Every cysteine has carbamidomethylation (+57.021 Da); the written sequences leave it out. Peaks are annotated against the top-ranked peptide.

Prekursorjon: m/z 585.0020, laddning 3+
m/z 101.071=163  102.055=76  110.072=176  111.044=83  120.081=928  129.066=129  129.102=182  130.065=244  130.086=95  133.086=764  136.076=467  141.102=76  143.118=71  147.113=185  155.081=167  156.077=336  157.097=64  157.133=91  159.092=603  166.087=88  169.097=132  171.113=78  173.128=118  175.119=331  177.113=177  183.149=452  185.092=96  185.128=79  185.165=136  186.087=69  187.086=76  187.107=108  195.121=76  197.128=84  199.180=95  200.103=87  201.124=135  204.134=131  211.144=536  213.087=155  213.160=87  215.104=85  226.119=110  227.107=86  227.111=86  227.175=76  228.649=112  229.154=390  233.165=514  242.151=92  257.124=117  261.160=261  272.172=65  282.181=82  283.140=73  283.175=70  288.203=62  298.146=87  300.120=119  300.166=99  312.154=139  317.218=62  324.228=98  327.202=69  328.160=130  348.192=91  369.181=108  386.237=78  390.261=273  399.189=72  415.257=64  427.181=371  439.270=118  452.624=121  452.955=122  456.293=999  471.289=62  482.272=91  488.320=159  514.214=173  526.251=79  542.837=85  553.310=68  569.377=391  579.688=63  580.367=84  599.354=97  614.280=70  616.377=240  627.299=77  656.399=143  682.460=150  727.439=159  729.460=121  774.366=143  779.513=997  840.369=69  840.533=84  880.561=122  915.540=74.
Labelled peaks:
y1 +R	175.119
y2 +L	288.203
y4 +PA	456.293
y4^2+	228.649
y5 +I	569.377
y6 +I	682.460
y7 +P	779.513
y7^2+	390.261
y8 +T	880.561
b2 +FL	261.160
b3 +S	348.192
b7	774.366
y4-NH3	439.270
a2	233.165
int IPA	282.181
int SPD	300.120
int PDV	312.154
int PII	324.228
int SPDV	399.189
int PDVD	427.181
int PDVDV	526.251
int PDVDVT	627.299
imm F	120.081
Interpretation: FLSPDVDVTPIIPALR
Est. probability: 99%
Close rivals: none in contention
Calculated mass: 1751.9822 Da; Bonds covered: 10 of 15; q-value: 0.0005; Precursor neutral mass: 1751.984 Da; Residues whose order the peaks leave open: F1-L2, P4-D7, P13-A14

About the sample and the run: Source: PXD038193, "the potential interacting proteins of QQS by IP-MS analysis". The sample material stems from Arabidopsis thaliana. Sample details: material: anthers; time: flower stage 12-15; genotype: QQS overexpression (35S:QQS-Flag); extract: anti-FLAG immunoprecipitation. The protein sample was treated with trypsin for digestion. Which instrument and fragmentation? LTQ and HCD.